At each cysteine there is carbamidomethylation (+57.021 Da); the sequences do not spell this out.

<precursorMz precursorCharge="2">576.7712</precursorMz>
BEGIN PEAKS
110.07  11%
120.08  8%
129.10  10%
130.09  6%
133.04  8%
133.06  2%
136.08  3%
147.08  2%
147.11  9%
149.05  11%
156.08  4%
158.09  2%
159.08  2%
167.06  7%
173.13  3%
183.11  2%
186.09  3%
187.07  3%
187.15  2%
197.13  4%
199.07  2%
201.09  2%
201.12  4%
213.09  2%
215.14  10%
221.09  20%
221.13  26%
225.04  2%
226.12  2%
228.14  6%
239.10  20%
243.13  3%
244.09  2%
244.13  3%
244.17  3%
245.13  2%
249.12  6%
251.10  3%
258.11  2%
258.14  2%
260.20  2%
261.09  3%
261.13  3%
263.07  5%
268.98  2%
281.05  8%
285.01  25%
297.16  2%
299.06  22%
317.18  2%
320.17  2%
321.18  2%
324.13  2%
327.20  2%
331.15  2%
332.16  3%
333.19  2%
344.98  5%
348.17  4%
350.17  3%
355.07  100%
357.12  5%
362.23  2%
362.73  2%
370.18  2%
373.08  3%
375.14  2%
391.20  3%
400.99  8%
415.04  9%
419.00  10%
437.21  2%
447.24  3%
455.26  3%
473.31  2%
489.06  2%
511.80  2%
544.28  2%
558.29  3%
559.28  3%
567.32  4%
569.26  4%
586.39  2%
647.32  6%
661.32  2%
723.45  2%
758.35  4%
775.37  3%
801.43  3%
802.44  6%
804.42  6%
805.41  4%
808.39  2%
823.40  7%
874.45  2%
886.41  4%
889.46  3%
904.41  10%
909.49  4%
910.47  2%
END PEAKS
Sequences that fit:
1. TFEQAENWK (0.85)
Monoisotopic mass: 1151.5247 Da | Precursor mass error: +2.7 ppm | Explained intensity: 18% | Cleavages seen: 6 of 8 | From protein: Catalase (cat, Q9PT92) | Neutral mass: 1151.528 Da | Cleavage: one end was not made by the enzyme
Matched peaks: 120.08 F immonium, 129.10 y1-H2O, 130.09 y1-NH3, 147.11 y1, 221.13 a2, 249.12 b2, 333.19 y2, 350.17 a3, 447.24 y3, 647.32 y5, 758.35 y6-NH3, 775.37 y6, 886.41 y7-H2O, 904.41 y7

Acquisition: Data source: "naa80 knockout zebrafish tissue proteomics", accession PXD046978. The sample material stems from Danio rerio. Tissue lysis in NP-40 buffer, reduction/alkylation, protein aggregation capture on magnetic beads, trypsin/LysC digestion, C18 desalting; nanoLC 50 cm C18, 195 min gradient, Orbitrap Exploris 480 DDA Top15 HCD. Sample details: material: gut; genotype: wild type. Proteins were proteolysed with trypsin. Spectra from Orbitrap Exploris 480, fragmentation method HCD.